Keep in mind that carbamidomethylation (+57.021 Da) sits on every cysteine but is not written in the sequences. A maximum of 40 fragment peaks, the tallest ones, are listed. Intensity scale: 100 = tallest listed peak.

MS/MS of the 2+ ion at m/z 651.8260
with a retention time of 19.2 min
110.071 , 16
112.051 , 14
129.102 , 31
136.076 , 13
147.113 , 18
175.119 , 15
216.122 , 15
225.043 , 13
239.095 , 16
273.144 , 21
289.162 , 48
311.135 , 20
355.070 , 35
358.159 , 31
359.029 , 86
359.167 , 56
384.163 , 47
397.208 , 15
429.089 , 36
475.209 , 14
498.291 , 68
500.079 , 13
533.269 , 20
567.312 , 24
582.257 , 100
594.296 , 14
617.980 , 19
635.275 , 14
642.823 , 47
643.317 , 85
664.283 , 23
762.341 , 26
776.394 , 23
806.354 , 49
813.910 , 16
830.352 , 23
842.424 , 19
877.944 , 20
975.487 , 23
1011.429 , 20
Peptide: QAQAQHLESYK - fairly high, 90%
Molecular formula: C56H87N17O19
Error: +0.8 ppm
Intensity explained: 24%
Cleavages seen: 4 of 10
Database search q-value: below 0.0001
Source protein: Dysbindin (Dtnbp1, Q91WZ8)
Protein's organism: Mus musculus
Observed mass: 1301.637 Da
Fragment assignments:
110.071 , 16 <immonium H>
112.051 , 14 <n/a>
129.102 , 31 <y1-H2O>
136.076 , 13 <immonium Y>
147.113 , 18 <y1>
175.119 , 15 <n/a>
216.122 , 15 <n/a>
225.043 , 13 <n/a>
239.095 , 16 <n/a>
273.144 , 21 <n/a>
289.162 , 48 <n/a>
311.135 , 20 <b3-NH3>
355.070 , 35 <n/a>
358.159 , 31 <n/a>
359.029 , 86 <n/a>
359.167 , 56 <n/a>
384.163 , 47 <n/a>
397.208 , 15 <y3>
429.089 , 36 <n/a>
475.209 , 14 <n/a>
498.291 , 68 <n/a>
500.079 , 13 <n/a>
533.269 , 20 <n/a>
567.312 , 24 <n/a>
582.257 , 100 <n/a>
594.296 , 14 <n/a>
617.980 , 19 <n/a>
635.275 , 14 <n/a>
642.823 , 47 <p-H2O(2+)>
643.317 , 85 <p-NH3(2+)>
664.283 , 23 <n/a>
762.341 , 26 <n/a>
776.394 , 23 <y6>
806.354 , 49 <n/a>
813.910 , 16 <n/a>
830.352 , 23 <n/a>
842.424 , 19 <n/a>
877.944 , 20 <n/a>
975.487 , 23 <y8>
1011.429 , 20 <n/a>

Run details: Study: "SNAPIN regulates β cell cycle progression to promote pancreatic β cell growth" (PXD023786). The specimen is from Mus musculus. Conditions of this sample: strain: Min6; material: pancreatic beta cell line cells; treatment: anti-Flag pull-down; extract: Flag immunoprecipitation eluate. The protease used was trypsin. Acquisition details: instrument Orbitrap Fusion Lumos, fragmentation HCD.